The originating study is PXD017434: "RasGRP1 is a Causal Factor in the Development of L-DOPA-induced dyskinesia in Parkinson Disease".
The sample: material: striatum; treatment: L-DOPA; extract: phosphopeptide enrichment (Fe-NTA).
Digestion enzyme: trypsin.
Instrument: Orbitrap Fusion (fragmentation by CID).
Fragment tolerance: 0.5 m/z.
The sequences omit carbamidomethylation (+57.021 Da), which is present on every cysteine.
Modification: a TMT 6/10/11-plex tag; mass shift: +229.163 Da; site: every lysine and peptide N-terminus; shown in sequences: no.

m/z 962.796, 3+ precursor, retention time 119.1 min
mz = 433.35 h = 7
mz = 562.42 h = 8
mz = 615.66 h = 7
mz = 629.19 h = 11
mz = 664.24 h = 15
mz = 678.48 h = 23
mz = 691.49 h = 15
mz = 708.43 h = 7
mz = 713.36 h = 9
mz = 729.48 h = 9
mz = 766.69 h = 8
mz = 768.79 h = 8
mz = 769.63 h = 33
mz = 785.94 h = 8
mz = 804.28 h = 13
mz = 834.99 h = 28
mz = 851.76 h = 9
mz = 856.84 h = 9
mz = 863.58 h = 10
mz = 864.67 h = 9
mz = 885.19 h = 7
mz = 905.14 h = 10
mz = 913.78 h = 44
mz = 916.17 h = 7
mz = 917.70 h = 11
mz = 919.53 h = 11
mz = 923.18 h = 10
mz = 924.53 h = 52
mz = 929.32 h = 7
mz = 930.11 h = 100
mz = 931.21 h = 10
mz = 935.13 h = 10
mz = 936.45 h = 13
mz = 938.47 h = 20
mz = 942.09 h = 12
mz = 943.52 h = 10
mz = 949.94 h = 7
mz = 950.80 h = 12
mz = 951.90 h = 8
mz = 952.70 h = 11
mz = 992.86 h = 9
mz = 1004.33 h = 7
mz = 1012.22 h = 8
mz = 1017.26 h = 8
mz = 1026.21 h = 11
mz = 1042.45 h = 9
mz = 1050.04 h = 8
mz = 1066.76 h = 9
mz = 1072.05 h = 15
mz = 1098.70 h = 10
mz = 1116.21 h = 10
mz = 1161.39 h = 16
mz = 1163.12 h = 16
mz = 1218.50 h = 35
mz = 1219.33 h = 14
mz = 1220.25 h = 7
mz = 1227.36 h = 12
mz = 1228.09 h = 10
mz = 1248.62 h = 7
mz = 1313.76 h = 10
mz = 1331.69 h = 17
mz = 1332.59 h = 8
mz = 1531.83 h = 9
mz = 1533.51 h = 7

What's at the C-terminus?
Residue: arginine (R).

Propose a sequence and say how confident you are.
KDS[Phospho]EEEVSLLGNQDIEEGNSR
Estimated confidence: 0.85
Runners-up: KDSEEEVS[Phospho]LLGNQDIEEGNSR, 0.15
The peaks do not settle the modification site.

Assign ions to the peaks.
433.35 (y4) | 562.42 (y5) | 691.49 (y6) | 804.28 (y7) | 919.53 (y8) | 1161.39 (y10) | 1218.50 (y11) | 1331.69 (y12) | 1531.83 (y14) | 766.69 (y14 2+) | 678.48 (b7 2+) | 834.99 (b10 2+) | 863.58 (b11 2+) | 1042.45 (b14 2+) | 1098.70 (b15 2+) | 1163.12 (b16 2+) | 729.48 (b9-H3PO4 2+) | 769.63 (b9-H2O 2+) | 785.94 (b10-H3PO4 2+) | 1050.04 (b15-H3PO4 2+) | 629.19 (b6 2+ or b7-H3PO4 2+) | 930.11 (precursor-H3PO4 3+) | 1219.33 (y11 iso1) | 1332.59 (y12 iso1)

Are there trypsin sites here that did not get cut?
1 missed, following K1.

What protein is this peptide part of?
V-type proton ATPase 116 kDa subunit a 2 (Atp6v0a2, P15920), residues 693 to 713.

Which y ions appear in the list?
y4, y5, y6, y7, y8, y10, y11, y12 and y14.

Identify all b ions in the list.
b7, b10, b11, b14, b15 and b16.